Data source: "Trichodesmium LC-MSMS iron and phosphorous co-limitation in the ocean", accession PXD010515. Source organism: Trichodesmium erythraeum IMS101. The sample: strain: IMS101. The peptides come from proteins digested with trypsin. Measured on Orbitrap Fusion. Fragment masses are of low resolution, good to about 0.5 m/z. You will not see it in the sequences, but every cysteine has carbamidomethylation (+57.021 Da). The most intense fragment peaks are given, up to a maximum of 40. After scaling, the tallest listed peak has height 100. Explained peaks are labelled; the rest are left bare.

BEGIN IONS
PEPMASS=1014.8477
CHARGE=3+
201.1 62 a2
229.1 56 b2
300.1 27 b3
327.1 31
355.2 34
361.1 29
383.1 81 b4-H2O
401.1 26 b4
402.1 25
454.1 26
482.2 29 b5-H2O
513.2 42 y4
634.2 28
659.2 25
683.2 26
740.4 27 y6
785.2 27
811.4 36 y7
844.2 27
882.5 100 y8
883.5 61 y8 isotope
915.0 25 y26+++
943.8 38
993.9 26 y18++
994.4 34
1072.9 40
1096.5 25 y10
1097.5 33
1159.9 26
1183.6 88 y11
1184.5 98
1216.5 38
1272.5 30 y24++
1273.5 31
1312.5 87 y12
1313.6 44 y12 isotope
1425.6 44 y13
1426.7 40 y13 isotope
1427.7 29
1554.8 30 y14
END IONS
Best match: VEATVLNASGDTSDQEIESDVAANIRPLK, 99%
Chemical formula: C127H212N36O50
Calculated mass: 3041.5153 Da
Mass error: +2.0 ppm
Bond coverage: 14 of 28
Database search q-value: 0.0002
Protein match: Trypsin-co-occurring domain-containing protein (Tery_3712, Q10YA3)
Order not shown by the fragments: V1-E2, L6-D11, T12-Q15, D20-V21, N24-I25, R26-K29